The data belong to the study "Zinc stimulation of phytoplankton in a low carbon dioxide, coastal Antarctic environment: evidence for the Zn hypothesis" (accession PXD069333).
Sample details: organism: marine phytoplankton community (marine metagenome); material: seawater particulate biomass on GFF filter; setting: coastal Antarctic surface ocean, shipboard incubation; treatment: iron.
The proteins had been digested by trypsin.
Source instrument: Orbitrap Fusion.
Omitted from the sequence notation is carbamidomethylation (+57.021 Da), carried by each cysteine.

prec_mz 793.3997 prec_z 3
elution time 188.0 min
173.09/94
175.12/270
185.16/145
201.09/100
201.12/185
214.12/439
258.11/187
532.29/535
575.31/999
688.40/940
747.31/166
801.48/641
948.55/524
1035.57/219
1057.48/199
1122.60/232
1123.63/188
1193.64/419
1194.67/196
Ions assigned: 173.09: int AE-28, 175.12: y1, 201.09: int AE, 201.12: int LS, 214.12: b3, 258.11: int DAA, 575.31: y5, 688.40: y6, 801.48: y7, 948.55: y8, 1035.57: y9, 1057.48: b11, 1122.60: y10, 1193.64: y11
Putative peptide: AAAEDAAKEEAQASSFILSELAR (confidence 0.90)
Modifications: none
Formula: C101H164N28O38
Theoretical neutral mass: 2377.1761 Da
Neutral mass: 2377.177 Da
Stretches of unproven order: E4-A11, S19-A22